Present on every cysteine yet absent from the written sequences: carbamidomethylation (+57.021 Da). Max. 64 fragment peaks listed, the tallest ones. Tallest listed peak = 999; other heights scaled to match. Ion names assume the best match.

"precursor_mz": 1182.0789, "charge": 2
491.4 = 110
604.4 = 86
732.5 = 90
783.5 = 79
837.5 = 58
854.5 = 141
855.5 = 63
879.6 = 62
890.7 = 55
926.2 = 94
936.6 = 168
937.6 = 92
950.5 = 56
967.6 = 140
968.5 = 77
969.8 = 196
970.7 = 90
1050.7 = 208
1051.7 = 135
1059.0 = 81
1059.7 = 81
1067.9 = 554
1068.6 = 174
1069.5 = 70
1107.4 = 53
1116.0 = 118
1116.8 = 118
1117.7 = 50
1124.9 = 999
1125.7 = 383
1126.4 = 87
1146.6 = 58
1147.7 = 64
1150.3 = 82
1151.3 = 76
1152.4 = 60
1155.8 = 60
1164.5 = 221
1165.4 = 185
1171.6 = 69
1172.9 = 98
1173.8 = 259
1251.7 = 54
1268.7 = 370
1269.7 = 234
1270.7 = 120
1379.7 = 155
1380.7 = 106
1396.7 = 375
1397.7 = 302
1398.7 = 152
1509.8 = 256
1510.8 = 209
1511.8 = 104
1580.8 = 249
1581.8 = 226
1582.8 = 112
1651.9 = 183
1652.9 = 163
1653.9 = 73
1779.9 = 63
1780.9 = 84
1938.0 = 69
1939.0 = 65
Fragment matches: 491.4 is y4; 604.4 is y5; 732.5 is y6; 783.5 is b8; 837.5 is b9-NH3; 854.5 is b9; 855.5 is b9 13C; 879.6 is y7; 890.7 is y16 2+; 926.2 is y17 2+; 936.6 is y8; 937.6 is y8 13C; 950.5 is b10-NH3; 967.6 is b10; 968.5 is b10 13C; 969.8 is y18 2+; 1050.7 is y9; 1051.7 is y9 13C; 1067.9 is y20 2+; 1124.9 is y21 2+; 1251.7 is y11-NH3; 1268.7 is y11; 1269.7 is y11 13C; 1379.7 is y12-NH3; 1380.7 is y12-NH3 13C; 1396.7 is y12; 1397.7 is y12 13C; 1509.8 is y13; 1510.8 is y13 13C; 1580.8 is y14; 1581.8 is y14 13C; 1651.9 is y15; 1652.9 is y15 13C; 1779.9 is y16; 1780.9 is y16 13C; 1938.0 is y18; 1939.0 is y18 13C
Possible sequences:
#1 DNPVSAQAAIQSMNGFQIGMKR (very high, 99%)
Modified residues: none; Elemental formula: C99H163N31O32S2; Calculated monoisotopic mass: 2362.1522 Da; Error: -3.8 ppm; Matched intensity: 68%; Neutral mass: 2362.143 Da

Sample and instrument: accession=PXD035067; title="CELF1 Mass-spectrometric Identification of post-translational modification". Source organism: Homo sapiens. Experimental condition: strain: MCF-10A; material: cells, GFP-CELF1 immunoprecipitate gel band; genotype: overexpression of GFP-tagged wild-type CELF1; extract: trypsin digest. Protease used: trypsin. Acquired on Orbitrap Fusion Lumos with CID. Fragment masses are of low resolution, good to about 0.5 m/z.